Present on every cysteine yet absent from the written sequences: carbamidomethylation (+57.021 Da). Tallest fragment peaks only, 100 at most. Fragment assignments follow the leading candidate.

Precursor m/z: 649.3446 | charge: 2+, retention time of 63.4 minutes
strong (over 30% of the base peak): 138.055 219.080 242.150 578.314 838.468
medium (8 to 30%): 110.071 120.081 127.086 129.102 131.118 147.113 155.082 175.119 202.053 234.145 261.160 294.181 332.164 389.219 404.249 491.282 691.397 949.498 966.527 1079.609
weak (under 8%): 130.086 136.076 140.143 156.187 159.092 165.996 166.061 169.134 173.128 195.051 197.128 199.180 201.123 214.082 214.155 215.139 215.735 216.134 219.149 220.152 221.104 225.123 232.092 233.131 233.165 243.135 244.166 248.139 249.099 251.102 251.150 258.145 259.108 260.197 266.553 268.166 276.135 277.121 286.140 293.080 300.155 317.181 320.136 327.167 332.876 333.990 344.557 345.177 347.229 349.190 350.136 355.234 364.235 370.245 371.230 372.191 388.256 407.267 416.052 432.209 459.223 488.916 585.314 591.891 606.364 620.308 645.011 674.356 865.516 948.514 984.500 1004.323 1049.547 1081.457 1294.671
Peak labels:
147.113 → y_1
234.145 → y_2
347.229 → y_3
404.249 → y_4
491.282 → y_5
578.314 → y_6
691.397 → y_7
838.468 → y_8
966.527 → y_9
1079.609 → y_10
219.080 → b_2
332.164 → b_3
129.102 → y_1-H2O
130.086 → y_1-NH3
216.134 → y_2-H2O
948.514 → y_9-H2O
949.498 → y_9-NH3
155.082 → b_2-CH4SO
268.166 → b_3-CH4SO
214.082 → SSG-H2O internal
232.092 → SSG internal
258.145 → SGL internal
345.177 → ISSG internal
389.219 → LQF internal
120.081 → imm. F
Rank 1: AM[Oxidation]LQFISSGLSK
How sure: 0.99
Chemical formula: C57H96N14O18S
Theoretical neutral mass: 1296.6748 Da
Matched intensity: 46%
Bond coverage: 10 of 11
Organism: Homo sapiens
Neutral mass: 1296.675 Da

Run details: The sample analysed here came from Homo sapiens. Experimental condition: clinical group: histologically normal; time: adult; material: heart; extract: basic reversed-phase peptide fractionation; method: basic reversed-phase fractionation, LTQ Orbitrap Elite; fraction: 05. Fragmented by HCD.